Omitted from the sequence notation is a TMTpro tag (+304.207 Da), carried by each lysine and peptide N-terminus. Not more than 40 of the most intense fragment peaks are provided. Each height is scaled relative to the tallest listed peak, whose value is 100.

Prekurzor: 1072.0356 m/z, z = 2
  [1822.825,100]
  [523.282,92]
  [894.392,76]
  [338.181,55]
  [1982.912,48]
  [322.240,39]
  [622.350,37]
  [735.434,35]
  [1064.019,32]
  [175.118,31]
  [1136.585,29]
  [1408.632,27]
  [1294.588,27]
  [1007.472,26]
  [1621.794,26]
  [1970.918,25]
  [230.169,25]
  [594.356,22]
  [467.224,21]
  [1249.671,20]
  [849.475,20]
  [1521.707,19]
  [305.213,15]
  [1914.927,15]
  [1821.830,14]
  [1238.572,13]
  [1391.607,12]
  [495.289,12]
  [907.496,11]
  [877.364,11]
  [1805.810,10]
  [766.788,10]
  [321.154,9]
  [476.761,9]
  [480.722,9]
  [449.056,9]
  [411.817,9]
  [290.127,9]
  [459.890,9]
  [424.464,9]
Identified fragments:
m/z 175.118: y1
m/z 305.213: whole tag
m/z 321.154: y2-NH3
m/z 338.181: y2
m/z 467.224: y3
m/z 495.289: a1
m/z 523.282: b1
m/z 594.356: a2
m/z 622.350: b2
m/z 735.434: b3
m/z 849.475: b4
m/z 877.364: y7-NH3
m/z 894.392: y7
m/z 1007.472: y8
m/z 1136.585: b7
m/z 1249.671: b8
m/z 1294.588: y11
m/z 1391.607: y12-NH3
m/z 1408.632: y12
m/z 1521.707: y13
Peptide matches:
1. W[Dioxidation]VLNGTELPNSEEYR | 0.90
Molecular formula: C88[13C]7H144N22[15N]2O32; Mass error: +0.6 ppm; Intensity explained: 58%; Bonds covered: 9 of 14; Stretches of unproven order: G5-E7, P9-E12

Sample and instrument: The sample material stems from Mus musculus. Recorded for this sample: strain: C57BL/6J; genotype: wild type; mixed in run: ages 6, 15, 24 and 30 months. Proteolysis was carried out with trypsin. Acquisition was done on Orbitrap Fusion Lumos.